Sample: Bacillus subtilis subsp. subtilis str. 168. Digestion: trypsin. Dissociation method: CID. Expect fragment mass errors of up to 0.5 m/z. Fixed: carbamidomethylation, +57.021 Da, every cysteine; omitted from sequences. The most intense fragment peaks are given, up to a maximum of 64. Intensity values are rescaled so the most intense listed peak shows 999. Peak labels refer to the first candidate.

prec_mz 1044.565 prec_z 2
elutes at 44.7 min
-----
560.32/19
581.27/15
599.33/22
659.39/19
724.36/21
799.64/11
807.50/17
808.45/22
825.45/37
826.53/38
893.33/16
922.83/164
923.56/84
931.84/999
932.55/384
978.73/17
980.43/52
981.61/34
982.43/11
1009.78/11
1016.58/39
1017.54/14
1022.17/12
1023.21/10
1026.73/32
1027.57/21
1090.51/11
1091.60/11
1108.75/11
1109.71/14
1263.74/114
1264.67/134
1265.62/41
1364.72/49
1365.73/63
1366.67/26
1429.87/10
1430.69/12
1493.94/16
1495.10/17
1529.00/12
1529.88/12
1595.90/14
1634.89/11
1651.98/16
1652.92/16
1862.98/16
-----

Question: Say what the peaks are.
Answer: {"y(18)++": 931.84, "b(9) or y(18)-H2O++": 922.83, "y(12)": 1263.74, "y(9)": 980.43, "y(13)": 1364.72, "y(16)++": 826.53, "b(8)": 825.45, "b(8)-NH3": 808.45, "b(7)": 724.36, "y(5)": 560.32, "y(6)": 659.39}

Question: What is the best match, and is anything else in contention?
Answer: IIPIGTETPSVSAYVADVQK [99%]